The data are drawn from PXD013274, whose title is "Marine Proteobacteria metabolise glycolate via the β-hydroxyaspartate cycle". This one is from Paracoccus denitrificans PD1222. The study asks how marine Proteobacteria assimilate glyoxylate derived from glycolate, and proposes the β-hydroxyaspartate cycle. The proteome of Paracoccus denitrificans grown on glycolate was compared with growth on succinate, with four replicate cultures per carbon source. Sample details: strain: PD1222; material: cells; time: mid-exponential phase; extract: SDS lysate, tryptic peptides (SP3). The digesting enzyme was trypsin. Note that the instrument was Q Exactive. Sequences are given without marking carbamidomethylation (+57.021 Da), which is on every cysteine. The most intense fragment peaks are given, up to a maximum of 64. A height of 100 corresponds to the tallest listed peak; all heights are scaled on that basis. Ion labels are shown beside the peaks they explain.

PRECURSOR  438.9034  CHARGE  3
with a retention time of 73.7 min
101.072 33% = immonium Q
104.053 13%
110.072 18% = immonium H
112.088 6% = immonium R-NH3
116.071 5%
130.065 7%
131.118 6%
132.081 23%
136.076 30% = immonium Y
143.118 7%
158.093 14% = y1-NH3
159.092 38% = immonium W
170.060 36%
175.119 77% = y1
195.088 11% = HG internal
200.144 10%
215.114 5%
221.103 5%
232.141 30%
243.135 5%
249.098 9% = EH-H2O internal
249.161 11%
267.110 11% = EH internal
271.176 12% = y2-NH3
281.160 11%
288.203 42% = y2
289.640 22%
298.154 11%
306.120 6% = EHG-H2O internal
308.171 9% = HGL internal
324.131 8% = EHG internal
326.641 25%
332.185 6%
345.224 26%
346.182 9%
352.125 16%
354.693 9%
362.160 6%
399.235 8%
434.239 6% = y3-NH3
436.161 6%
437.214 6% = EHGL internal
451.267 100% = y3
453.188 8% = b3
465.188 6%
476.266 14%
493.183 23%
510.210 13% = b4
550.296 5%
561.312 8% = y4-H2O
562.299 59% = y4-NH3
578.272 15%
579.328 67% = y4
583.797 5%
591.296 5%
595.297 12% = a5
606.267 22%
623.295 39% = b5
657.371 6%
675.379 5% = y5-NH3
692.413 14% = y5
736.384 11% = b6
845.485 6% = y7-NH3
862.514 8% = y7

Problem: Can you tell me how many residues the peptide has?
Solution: A total of 10 residues.

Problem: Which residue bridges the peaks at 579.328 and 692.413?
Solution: The spacing of 113.085 matches leucine or isoleucine (L/I), whose residue mass is 113.084.

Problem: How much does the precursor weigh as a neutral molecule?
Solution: A neutral mass of 1313.688 Da follows from (m/z − 1.00728) × 3.

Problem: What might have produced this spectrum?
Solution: WEHGLLQYLR
Assignment confidence: 0.99